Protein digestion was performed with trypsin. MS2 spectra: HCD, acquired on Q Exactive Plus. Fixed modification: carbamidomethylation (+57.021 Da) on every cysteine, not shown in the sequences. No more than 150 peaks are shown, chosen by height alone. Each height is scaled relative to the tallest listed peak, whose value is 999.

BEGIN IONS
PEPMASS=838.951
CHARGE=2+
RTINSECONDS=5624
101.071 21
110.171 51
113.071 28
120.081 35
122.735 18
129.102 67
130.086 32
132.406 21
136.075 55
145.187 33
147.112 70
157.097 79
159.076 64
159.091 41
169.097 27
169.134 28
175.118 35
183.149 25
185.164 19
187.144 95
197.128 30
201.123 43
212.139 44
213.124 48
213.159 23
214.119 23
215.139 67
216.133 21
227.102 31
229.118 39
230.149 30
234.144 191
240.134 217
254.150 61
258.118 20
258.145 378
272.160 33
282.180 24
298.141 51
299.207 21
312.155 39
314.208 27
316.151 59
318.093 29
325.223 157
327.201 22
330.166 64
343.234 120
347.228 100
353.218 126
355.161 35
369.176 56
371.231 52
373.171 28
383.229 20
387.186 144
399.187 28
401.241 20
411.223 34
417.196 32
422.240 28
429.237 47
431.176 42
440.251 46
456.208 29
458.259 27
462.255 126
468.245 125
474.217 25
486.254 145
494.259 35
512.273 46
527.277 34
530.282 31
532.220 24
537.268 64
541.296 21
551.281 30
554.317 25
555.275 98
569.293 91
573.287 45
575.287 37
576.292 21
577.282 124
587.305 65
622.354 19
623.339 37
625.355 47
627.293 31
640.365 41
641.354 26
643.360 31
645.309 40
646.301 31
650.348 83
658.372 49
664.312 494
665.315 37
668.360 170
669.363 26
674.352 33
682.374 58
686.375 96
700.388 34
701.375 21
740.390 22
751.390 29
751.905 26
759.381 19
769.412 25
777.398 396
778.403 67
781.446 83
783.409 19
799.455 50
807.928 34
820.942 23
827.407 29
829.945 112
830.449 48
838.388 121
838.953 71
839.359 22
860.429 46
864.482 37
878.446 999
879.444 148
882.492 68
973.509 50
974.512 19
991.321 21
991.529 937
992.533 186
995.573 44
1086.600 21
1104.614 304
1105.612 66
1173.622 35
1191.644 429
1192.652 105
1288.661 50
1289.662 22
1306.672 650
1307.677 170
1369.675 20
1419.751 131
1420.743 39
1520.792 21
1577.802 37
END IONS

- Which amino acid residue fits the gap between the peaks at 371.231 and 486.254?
  A gap of 115.023 fits aspartate (D), residue mass 115.027.

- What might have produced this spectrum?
  VGTLDSLLTLSDDLSK, very high

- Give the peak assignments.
  * 878.446 = y8+
* 991.529 = y9+
* 1306.672 = y12+
* 664.312 = y6+
* 1191.644 = y11+
* 777.398 = y7+
* 258.145 = b3+
* 1104.614 = y10+
* 240.134 = b3-H2O+
* 234.144 = y2+
* 992.533 = y9+ 13C
* 1307.677 = y12+ 13C
* 668.360 = b7-H2O+
* 879.444 = y8+ 13C
* 486.254 = b5+
* 387.186 = int(GTLD)
* 1419.751 = y13+
* 353.218 = b4-H2O+
* 462.255 = y4+
* 468.245 = b5-H2O+
* 577.282 = y5+
* 343.234 = a4+
* 829.945 = precursor-H2O++
* 1192.652 = y11+ 13C
* 347.228 = y3+
* 555.275 = b6-H2O+
* 686.375 = b7+
* 187.144 = int(TL-CO)
* 781.446 = b8-H2O+
* 157.097 = b2+
* 838.953 = precursor++
* 147.112 = y1+
* 882.492 = b9-H2O+
* 778.403 = y7+ 13C
* 129.102 = a2+
* 215.139 = int(TL)
* 1105.612 = y10+ 13C
* 330.166 = int(TLD)
* 159.076 = int(GT)
* 254.150 = int(GTL-H2O)
* 316.151 = int(LDS)
* 371.231 = b4+
* 298.141 = int(LDS-H2O)
* 1288.661 = y12-H2O+
* 799.455 = b8+
* 658.372 = a7+
* 830.449 = precursor-H2O++ 13C
* 429.237 = int(LDSL)
* 860.429 = y8-H2O+
* 573.287 = b6+
* 995.573 = b10-H2O+
* 201.123 = int(SL)
* 431.176 = int(LSDD)
* 312.155 = int(TLD-H2O)
* 229.118 = int(LD)
* 1420.743 = y13+ 13C
* 665.315 = y6+ 13C
* 272.160 = int(GTL)
* 417.196 = int(TLDS)
* 130.086 = y1-NH3+
* 646.301 = y6-H2O+
* 197.128 = int(TL-H2O)
* 230.149 = a3+
* 318.093 = int(SDD)
* 314.208 = int(SLL)
* 458.259 = a5+
* 751.905 = y14-H2O++
* 669.363 = b7-H2O+ 13C
* 1289.662 = y12-H2O+ 13C
* 216.133 = y2-H2O+
* 701.375 = y13-H2O++
* 1520.792 = y14+
* 1086.600 = y10-H2O+
* 759.381 = y7-H2O+

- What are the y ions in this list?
  y1, y2, y3, y4, y5, y6, y7, y8, y9, y10, y11, y12, y13 and y14.

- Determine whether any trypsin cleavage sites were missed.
  Missed sites: 0.

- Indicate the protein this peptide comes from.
  V-type proton ATPase subunit C (AXG93_523s1180, A0A176VX99), residues 46 to 61; number of other genes with the same peptide: 1.